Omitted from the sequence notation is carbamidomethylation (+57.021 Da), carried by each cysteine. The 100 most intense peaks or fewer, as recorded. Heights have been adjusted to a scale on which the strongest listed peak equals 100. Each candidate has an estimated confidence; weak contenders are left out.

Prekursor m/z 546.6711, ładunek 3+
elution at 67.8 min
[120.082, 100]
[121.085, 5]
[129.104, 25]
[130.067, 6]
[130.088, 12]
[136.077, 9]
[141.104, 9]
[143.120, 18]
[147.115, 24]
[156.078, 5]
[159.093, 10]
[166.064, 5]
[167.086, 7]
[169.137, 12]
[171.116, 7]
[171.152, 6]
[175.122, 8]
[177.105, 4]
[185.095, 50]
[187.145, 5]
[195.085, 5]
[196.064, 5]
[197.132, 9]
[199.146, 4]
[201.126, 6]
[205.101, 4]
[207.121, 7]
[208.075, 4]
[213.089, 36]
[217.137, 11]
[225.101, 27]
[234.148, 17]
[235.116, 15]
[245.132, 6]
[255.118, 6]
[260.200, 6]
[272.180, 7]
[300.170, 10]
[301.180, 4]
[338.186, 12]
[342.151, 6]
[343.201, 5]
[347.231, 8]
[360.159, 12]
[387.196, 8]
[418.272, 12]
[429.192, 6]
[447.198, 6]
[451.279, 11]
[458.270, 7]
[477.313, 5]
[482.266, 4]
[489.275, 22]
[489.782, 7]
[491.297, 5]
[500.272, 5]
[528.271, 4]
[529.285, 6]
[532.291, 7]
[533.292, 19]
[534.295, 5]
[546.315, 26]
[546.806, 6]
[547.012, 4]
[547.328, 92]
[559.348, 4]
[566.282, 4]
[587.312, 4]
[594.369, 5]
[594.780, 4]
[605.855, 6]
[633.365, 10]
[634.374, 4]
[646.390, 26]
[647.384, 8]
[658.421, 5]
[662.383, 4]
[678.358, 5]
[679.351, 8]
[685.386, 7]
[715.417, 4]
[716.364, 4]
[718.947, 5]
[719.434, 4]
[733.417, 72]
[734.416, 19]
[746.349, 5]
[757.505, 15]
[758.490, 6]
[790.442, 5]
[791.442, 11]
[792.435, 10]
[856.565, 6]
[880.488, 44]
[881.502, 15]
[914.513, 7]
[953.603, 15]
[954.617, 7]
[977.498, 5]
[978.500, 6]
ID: SHILPHPVVVADLLK
Assignment confidence: 90%
Other candidates: none
Precursor mass error: +15.2 ppm | Cleavages seen: 11 of 14 | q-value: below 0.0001 | Precursor neutral mass: 1636.991 Da | Order not shown by the fragments: S1-H2, P5-H6, A11-D12
Peak assignments:
m/z 129.104: y1-H2O
m/z 130.088: y1-NH3
m/z 147.115: y1
m/z 187.145: y3(2+)
m/z 217.137: b4-H2O(2+)
m/z 225.101: b2
m/z 260.200: y2
m/z 338.186: b3
m/z 343.201: b6(2+)
m/z 451.279: b4
m/z 477.313: y9(2+)
m/z 559.348: y5
m/z 594.369: y11(2+)
m/z 633.365: b12(2+)
m/z 658.421: y6
m/z 685.386: b6
m/z 757.505: y7
m/z 856.565: y8
m/z 881.502: b8
m/z 953.603: y9

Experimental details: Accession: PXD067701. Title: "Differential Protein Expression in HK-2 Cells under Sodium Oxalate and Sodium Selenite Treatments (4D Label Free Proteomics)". Species sampled: Homo sapiens. The sample: strain: HK-2; material: cells; treatment: sodium oxalate. The digestion used trypsin. Setup: Q Exactive, HCD.